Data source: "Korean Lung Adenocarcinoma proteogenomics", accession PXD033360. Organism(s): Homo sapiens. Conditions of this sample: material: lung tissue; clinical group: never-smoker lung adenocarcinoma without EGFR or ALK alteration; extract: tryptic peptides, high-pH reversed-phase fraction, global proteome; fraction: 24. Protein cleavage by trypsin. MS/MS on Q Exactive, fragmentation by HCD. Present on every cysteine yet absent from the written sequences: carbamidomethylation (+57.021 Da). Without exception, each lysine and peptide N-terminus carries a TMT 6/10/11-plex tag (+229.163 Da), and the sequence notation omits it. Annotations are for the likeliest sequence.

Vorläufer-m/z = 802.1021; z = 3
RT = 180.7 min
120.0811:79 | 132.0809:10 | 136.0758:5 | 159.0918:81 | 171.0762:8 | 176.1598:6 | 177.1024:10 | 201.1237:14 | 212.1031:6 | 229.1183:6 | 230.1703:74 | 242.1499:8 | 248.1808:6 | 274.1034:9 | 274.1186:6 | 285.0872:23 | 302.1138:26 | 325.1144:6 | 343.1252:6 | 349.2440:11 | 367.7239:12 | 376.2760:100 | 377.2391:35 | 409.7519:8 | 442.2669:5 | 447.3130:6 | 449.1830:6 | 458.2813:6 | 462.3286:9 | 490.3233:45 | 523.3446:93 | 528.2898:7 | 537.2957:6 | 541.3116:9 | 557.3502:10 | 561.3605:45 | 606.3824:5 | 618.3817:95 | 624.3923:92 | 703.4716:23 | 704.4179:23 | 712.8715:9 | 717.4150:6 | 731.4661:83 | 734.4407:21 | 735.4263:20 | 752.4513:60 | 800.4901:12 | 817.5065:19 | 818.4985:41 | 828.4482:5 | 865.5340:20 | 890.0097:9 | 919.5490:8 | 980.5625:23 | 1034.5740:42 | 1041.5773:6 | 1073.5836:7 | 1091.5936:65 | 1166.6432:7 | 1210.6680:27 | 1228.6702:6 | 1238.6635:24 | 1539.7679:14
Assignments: y1 +K 376.2760, y2 +F 523.3446, y3 +T 624.3923, y4 +Q 752.4513, y5 +I 865.5340, y6 +D 980.5625, y7 +W 1166.6432, b1 +F 377.2391, b2 +L 490.3233, b3 +A 561.3605, b4 +G 618.3817, b5 +L 731.4661, b6 +S 818.4985, b7 +T 919.5490, b8 +D 1034.5740, b9 +G 1091.5936, b10 +F 1238.6635, b12 +WD 1539.7679, y3-H2O 606.3824, y4-H2O 734.4407, y4-NH3 735.4263, y4-H2O++ 367.7239, b6-H2O 800.4901, b9-H2O 1073.5836, a1 349.2440, a2 462.3286, a5 703.4716, a10 1210.6680, internal LS 201.1237, internal DI 229.1183, internal IQ 242.1499, internal TDG 274.1034, internal WD-CO 274.1186, internal WD 302.1138, internal FWD 449.1830, Imm-F 120.0811, Imm-W 159.0918, intact tag 230.1703
Peptide: FLAGLSTDGFWDIQTFK, probability 0.99
Mods: only the fixed ones | Molecular formula: C109[13C]8H172N22[15N]2O30 | Bonds covered: 16 of 16 | Protein: Lymphocyte antigen 75 (LY75, O60449) | Location: 1348-1364 | Order not fixed by the main ion series: none